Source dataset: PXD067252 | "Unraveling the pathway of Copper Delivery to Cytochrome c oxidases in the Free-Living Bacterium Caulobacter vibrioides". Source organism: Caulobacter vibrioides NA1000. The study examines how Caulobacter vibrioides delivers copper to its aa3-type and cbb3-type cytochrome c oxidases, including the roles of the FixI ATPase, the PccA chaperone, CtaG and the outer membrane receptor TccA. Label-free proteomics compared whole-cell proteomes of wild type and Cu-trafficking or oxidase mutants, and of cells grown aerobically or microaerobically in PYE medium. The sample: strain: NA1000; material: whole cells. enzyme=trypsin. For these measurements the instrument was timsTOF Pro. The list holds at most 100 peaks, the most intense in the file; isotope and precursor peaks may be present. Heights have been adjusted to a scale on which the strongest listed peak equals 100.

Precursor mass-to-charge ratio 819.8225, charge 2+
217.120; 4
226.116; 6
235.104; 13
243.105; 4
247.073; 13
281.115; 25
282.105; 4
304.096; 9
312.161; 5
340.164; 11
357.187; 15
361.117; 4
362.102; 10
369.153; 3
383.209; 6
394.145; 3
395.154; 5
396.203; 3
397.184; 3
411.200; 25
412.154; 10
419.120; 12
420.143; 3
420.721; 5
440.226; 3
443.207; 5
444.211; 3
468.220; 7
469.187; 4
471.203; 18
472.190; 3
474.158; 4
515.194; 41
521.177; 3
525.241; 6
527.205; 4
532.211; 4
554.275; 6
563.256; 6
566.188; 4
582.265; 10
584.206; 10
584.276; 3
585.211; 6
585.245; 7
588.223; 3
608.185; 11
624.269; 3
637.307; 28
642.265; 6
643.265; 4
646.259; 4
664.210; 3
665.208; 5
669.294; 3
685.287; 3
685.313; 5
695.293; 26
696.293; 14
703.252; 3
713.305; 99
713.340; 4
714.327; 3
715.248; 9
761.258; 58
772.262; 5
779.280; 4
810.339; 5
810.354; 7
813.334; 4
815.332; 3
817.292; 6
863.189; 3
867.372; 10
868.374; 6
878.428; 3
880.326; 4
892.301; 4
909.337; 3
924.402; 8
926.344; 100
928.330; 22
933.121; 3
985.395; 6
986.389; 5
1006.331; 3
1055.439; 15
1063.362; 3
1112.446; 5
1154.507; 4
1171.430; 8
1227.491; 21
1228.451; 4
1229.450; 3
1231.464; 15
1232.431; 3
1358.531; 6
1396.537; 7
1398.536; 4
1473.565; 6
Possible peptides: {"GGGAPAGGGMPGGMGDMDF": "99%"}
Calculated mass: 1637.6272 Da; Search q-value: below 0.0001; Species: Caulobacter vibrioides; Order not fixed by the main ion series: G1-A4
Fragment matches:
m/z 243.105: b4
m/z 247.073: int. DM
m/z 281.115: y2
m/z 304.096: int. MGD
m/z 340.164: b5
m/z 361.117: int. GMGD
m/z 362.102: int. DMD
m/z 394.145: y3-H2O
m/z 411.200: b6
m/z 412.154: y3
m/z 440.226: a7
m/z 468.220: b7
m/z 471.203: int. PAGGGM
m/z 515.194: int. PGGMGD
m/z 525.241: b8
m/z 566.188: y5-H2O
m/z 582.265: b9
m/z 584.206: y5
m/z 585.211: y5 13C
m/z 685.313: a10
m/z 695.293: b10-H2O
m/z 696.293: b10-H2O 13C
m/z 713.305: b10
m/z 715.248: y6
m/z 772.262: y7
m/z 810.354: b11
m/z 867.372: b12
m/z 868.374: b12 13C
m/z 924.402: b13
m/z 926.344: y9
m/z 1055.439: b14
m/z 1112.446: b15
m/z 1171.430: y12
m/z 1227.491: b16
m/z 1228.451: y13
m/z 1229.450: y13 13C
m/z 1358.531: b17
m/z 1396.537: y15
m/z 1473.565: b18